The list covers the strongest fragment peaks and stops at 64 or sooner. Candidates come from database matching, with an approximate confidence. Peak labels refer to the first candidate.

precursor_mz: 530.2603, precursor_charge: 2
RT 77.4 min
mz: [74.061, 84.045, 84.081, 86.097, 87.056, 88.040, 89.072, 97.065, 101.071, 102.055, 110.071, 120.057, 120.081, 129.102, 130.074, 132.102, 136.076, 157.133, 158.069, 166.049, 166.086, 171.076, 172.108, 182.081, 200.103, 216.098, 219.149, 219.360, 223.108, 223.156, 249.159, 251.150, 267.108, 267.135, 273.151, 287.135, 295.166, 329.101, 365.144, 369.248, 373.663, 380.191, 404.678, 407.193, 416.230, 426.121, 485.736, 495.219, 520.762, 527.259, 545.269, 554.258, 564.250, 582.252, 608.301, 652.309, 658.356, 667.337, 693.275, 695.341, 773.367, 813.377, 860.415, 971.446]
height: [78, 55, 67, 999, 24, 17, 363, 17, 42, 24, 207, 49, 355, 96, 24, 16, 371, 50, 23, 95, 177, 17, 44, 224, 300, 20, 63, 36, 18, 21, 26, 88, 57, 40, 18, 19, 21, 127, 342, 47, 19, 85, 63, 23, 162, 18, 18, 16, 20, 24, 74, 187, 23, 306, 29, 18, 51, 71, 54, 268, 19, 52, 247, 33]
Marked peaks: y1 +F 166.086, y3 +HL 416.230, y4 +E 545.269, y5 +I 658.356, y7 +SD 860.415, b2 +AQ 200.103, b3 +S 287.135, y4-H2O 527.259, y8-NH3 971.446, y8-H2O++ 485.736, a2 172.108, internal-QS 216.098, internal-HL-CO 223.156, internal-HL 251.150, internal-EH 267.108, internal-IEH 380.191, internal-DIEH 495.219, imm. E-H2O 84.045, imm. L/I 86.097, imm. D 88.040, imm. Q 101.071, imm. E 102.055, imm. H 110.071, imm. F 120.081
Proposed peptide: AQSDIEHLF
Assignment confidence: firm, 99%
Formula: C47H70N12O16 | Monoisotopic mass: 1058.5033 Da | Precursor mass error: +2.6 ppm | Matched intensity: 48% | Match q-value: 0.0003 | From protein: Protein CIP2A (CIP2A, Q8TCG1) | Species: Homo sapiens | Residues the ladder does not order: A1-Q2, H7-L8

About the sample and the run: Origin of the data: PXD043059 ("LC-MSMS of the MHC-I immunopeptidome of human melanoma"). Derived from Homo sapiens. Sample details: extract: MHC class I immunoprecipitated peptides. Digestion enzyme: none used. Mass spectrometer used: orbitrap.